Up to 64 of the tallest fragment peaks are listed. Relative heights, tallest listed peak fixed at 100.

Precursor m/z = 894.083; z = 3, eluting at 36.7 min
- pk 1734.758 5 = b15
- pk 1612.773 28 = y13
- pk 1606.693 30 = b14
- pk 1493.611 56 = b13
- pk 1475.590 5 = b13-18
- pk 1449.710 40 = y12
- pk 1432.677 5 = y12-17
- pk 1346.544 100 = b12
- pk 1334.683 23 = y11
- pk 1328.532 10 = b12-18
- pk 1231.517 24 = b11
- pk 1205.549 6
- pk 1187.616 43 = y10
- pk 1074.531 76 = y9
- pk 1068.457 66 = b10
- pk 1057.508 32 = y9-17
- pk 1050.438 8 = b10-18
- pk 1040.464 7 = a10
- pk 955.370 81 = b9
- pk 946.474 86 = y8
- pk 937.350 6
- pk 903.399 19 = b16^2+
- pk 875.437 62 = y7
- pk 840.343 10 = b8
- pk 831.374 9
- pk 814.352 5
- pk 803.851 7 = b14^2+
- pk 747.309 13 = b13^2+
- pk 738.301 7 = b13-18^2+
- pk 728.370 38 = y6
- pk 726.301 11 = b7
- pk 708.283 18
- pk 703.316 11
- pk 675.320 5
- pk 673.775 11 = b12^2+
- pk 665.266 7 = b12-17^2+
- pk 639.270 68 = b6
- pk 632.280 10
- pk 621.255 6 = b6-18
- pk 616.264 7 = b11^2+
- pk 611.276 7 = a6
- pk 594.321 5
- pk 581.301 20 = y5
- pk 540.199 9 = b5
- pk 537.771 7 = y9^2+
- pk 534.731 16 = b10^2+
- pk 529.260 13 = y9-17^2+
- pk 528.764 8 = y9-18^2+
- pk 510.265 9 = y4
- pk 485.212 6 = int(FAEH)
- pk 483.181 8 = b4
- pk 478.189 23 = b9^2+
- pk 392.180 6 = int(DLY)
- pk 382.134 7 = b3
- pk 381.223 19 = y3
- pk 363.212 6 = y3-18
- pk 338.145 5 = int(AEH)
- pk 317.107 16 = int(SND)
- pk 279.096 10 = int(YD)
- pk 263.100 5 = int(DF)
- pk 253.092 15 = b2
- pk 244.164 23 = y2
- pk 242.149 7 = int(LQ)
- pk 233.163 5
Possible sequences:
- HDETGVSNDLYDFLQAFFAEHPK (confidence 0.99)
PTMs: none
Calculated monoisotopic mass: 2679.2241 Da
Matched intensity: 94%
Cleavages seen: 20 of 22
Measured neutral mass: 2679.227 Da
Residues whose order the peaks leave open: H1-D2, P22-K23

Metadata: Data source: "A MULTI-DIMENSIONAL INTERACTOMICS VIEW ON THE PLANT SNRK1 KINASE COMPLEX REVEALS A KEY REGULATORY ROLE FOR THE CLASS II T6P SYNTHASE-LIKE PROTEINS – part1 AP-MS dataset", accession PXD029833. Sample organism: Arabidopsis thaliana. Digestion enzyme: trypsin.